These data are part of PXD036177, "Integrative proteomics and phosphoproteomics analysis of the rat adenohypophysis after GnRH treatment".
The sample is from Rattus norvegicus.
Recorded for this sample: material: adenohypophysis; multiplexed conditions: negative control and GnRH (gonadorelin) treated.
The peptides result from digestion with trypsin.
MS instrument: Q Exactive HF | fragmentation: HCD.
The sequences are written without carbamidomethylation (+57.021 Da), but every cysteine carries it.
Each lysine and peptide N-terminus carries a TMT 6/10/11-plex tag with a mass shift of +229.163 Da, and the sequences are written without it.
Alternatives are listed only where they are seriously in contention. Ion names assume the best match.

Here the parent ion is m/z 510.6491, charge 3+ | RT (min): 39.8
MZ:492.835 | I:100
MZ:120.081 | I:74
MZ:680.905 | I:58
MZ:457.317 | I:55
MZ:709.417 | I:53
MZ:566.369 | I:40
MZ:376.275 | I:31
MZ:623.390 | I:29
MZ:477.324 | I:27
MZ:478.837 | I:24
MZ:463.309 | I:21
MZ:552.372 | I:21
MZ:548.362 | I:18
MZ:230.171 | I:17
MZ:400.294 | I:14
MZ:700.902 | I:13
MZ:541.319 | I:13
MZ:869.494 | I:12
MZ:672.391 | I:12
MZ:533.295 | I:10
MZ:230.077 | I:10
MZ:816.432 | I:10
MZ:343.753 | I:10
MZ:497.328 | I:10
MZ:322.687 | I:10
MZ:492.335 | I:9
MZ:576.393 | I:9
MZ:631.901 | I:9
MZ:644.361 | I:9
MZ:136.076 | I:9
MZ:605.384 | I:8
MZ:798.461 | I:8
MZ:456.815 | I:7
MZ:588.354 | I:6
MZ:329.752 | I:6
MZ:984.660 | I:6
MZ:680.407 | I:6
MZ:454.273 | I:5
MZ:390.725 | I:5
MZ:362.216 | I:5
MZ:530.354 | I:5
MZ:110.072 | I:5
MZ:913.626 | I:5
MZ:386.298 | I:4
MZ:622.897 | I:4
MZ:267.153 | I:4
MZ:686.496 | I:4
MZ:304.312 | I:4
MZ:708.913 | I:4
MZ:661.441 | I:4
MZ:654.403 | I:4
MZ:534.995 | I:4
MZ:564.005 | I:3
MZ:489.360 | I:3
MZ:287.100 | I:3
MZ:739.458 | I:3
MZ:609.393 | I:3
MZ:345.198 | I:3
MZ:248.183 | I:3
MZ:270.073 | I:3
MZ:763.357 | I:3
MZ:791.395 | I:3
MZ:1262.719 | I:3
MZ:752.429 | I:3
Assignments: 230.171 -> whole tag | 345.198 -> b1 | 376.275 -> y1 | 477.324 -> y2 | 530.354 -> y3-H2O | 541.319 -> b3 | 548.362 -> y3 | 654.403 -> b4 | 661.441 -> y4 | 798.461 -> b6 | 869.494 -> b7
First choice: DPVLSGAIATK
Est. probability: 90%
From protein: Choline/ethanolamine kinase (Chkb, O54783); Position in protein: 160-170; Observed mass: 1528.925 Da; Residues whose order the peaks leave open: P2-V3, S5-G6
Probable co-eluting peptide: GPLM[Oxidation]M[Oxidation]YISK (3+, m/z 510.62): 463.309 -> y2 | 497.328 -> b3 | 576.393 -> y3 | 644.361 -> b4 | 739.458 -> y4 | 791.395 -> b5